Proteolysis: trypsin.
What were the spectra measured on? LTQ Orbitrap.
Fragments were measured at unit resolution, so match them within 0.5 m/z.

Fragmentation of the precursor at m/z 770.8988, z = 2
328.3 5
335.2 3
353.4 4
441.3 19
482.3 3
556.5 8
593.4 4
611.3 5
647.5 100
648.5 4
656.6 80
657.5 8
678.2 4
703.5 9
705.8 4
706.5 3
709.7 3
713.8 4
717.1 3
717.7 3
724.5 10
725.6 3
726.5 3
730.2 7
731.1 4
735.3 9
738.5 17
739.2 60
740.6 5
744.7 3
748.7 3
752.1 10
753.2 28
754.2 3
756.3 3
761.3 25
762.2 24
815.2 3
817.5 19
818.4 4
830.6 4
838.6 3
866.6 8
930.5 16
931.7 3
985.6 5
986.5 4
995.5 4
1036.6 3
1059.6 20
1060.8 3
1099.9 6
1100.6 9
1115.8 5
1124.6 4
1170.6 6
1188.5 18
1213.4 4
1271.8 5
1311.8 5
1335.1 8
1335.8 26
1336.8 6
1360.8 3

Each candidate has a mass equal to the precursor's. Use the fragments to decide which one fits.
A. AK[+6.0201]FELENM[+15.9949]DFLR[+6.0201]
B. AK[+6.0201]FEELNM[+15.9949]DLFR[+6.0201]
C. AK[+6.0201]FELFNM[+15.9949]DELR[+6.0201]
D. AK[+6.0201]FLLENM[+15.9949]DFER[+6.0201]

It's B: AK[+6.0201]FEELNM[+15.9949]DLFR[+6.0201]. b and y ion matches: 15 for A, 19 for B, 7 for C and 5 for D.

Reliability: confident
What each peak is: 1335.8: y10, 1059.6: y8, 817.5: y6, 441.3: y3, 1188.5: y9, 930.5: y7, 724.5: b6, 735.3: y11(2+), 703.5: y5, 1100.6: b9, 556.5: y4, 1170.6: y9-H2O, 1336.8: y10 M+1, 985.6: b8, 611.3: b5, 328.3: y2, 353.4: b3, 593.4: b5-H2O, 818.4: y6 M+1, 986.5: b8 M+1, 725.6: b6 M+1, 335.2: b3-H2O, 1060.8: y8 M+1, 1360.8: b11, 931.7: y7 M+1, 482.3: b4, 838.6: b7